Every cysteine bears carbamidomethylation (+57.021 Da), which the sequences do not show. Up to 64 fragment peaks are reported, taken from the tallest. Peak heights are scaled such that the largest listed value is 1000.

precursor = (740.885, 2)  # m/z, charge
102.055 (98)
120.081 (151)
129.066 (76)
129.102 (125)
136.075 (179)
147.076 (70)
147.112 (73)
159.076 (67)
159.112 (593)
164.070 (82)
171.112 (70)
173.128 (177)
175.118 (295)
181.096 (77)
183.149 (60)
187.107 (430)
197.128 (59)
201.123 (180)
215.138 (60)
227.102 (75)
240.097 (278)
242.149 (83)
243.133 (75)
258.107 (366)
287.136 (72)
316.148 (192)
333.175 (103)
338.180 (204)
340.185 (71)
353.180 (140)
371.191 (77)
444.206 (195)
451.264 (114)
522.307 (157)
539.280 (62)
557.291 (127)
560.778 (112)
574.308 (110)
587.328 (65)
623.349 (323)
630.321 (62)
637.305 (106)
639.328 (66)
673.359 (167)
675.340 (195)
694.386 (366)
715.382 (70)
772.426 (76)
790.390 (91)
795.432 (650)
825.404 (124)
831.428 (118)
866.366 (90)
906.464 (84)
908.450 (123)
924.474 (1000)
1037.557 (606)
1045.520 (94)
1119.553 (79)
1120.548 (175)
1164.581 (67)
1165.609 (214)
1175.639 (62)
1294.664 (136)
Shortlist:
* SVEQLETATAIYR (99%)
Modified residues: none; Monoisotopic mass: 1479.7569 Da; Cleavages seen: 10 of 12; Stretches of unproven order: S1-V2, T9-A10
Fragment annotation:
  175.118 y1
  338.180 y2
  451.264 y3
  623.349 y5
  694.386 y6
  795.432 y7
  924.474 y8
  1037.557 y9
  1165.609 y10
  1294.664 y11
  187.107 b2
  316.148 b3
  444.206 b4
  557.291 b5
  906.464 y8-18
  574.308 y10-18^2
  539.280 b5-18
  159.112 a2
  215.138 internal LE-28
  240.097 internal EQ-18
  242.149 internal QL
  243.133 internal LE
  258.107 internal EQ
  353.180 internal EQL-18
  371.191 internal EQL
  102.055 imm. E
  136.075 imm. Y

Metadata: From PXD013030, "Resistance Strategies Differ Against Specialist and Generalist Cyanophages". Sample details: organism: Synechococcus; treatment: cyanophage infection. The proteins were cleaved with trypsin. Mass spectrometer Q Exactive, fragmentation HCD.